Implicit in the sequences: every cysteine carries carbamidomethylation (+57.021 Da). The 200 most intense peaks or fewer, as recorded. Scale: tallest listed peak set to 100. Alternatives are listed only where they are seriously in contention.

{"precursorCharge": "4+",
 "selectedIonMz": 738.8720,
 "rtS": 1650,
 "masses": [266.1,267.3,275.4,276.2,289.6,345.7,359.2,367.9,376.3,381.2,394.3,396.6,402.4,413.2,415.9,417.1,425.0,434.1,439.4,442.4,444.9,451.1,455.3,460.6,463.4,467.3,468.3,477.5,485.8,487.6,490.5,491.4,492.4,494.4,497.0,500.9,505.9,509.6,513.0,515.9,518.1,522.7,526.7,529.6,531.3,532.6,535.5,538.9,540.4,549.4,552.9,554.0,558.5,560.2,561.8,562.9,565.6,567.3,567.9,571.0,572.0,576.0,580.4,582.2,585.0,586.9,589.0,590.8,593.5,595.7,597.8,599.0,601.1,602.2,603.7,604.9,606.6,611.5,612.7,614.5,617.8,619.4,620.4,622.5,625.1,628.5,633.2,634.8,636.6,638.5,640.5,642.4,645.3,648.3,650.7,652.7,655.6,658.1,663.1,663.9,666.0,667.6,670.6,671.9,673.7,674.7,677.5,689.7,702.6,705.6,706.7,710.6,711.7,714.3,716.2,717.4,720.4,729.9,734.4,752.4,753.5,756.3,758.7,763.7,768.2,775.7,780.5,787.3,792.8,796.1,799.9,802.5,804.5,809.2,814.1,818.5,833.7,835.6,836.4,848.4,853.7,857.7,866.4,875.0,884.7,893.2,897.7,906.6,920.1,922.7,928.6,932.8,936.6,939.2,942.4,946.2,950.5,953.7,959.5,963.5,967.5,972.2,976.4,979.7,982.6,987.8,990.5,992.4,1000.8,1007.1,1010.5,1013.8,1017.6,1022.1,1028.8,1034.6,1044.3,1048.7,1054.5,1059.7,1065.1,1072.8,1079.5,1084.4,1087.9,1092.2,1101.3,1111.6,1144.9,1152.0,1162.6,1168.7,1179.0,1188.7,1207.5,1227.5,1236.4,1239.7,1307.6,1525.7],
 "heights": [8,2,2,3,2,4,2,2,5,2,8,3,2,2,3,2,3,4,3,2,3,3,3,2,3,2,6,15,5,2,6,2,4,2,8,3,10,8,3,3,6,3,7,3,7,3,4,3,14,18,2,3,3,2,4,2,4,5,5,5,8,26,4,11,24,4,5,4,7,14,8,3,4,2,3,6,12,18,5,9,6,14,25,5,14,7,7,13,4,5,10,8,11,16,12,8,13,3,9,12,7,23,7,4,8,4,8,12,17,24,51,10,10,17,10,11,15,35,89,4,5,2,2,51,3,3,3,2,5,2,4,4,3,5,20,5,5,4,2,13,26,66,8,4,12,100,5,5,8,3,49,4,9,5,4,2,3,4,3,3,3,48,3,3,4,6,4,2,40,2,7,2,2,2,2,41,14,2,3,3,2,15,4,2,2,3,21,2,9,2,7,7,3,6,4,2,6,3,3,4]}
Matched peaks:
266.1 → b2
394.3 → b3
477.5 → b10++
505.9 → b11++
549.4 → b12++
585.0 → b13++
595.7 → y16+++
597.8 → b19+++
611.5 → y5 or b14-H2O++
620.4 → b14++
640.5 → b20+++
648.3 → b6-NH3
663.9 → b15++
667.6 → y19+++
706.7 → b22+++
714.3 → b16++
752.4 → b7
763.7 → y23+++ or y13++
814.1 → y14++
857.7 → y15++
866.4 → b9
893.2 → y16++
928.6 → y17++
972.2 → y18++
1000.8 → y19++
1010.5 → b11
1034.6 → y9
1044.3 → y20++
1072.8 → y21++
1101.3 → y22++
1144.9 → y23++
1239.7 → b14
Candidate peptides:
1. HKQPSSSGGSGSAASTPEHKPTKPQHAQK	almost certain, 99%
Modified residues: none
Chemical formula: C123H198N42O43
Monoisotopic mass: 2951.4598 Da
Precursor mass error: -0.3 ppm
Bond coverage: 16 of 28
Organism: Pogona vitticeps
Precursor neutral mass: 2951.459 Da
Order taken from the database: H1-K2, P4-S6, P17-H19, P21-T22, K23-K29

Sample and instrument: The material is from Pogona vitticeps. Peptides were generated by digestion with trypsin. The instrument was Orbitrap Fusion Lumos. Fragment masses are of low resolution, good to about 0.5 m/z.